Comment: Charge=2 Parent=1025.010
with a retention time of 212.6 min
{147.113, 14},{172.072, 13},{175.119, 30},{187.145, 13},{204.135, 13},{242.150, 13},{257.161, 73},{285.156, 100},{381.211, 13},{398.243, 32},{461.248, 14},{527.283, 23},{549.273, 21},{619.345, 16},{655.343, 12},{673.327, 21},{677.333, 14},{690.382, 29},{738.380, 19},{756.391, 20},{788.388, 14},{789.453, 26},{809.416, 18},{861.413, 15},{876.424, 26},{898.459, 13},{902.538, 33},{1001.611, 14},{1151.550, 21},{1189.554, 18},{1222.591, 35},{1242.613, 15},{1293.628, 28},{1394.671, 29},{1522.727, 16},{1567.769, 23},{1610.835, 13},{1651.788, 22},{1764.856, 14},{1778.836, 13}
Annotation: 147.113 y1+, 549.273 y5+, 677.333 y6+, 876.424 y8+, 1151.550 y10+, 1222.591 y11+, 1293.628 y12+, 1394.671 y13+, 1522.727 y14+, 1651.788 y15+, 1764.856 y16+, 172.072 b1+, 285.156 b2+, 398.243 b3+, 527.283 b4+, 655.343 b5+, 756.391 b6+, 898.459 b8+, 381.211 b3-NH3+, 738.380 b6-H2O+, 809.416 b7-H2O+, 257.161 a2+
Possible identities: {"[Carbamidomethyl]-NLLEQTAAQFAQQGMDVK": 0.90}
Mods: carbamidomethylation on the N-terminus
Formula: C87H141N25O30S
Theoretical neutral mass: 2047.9997 Da
Explained intensity: 63%
Bond coverage: 12 of 17
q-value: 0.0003
Neutral mass: 2048.005 Da

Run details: Sample conditions: organism: Synechococcus; treatment: cyanophage infection. Digest: trypsin. The mass spectrometer used was Q Exactive, with HCD as the fragmentation method.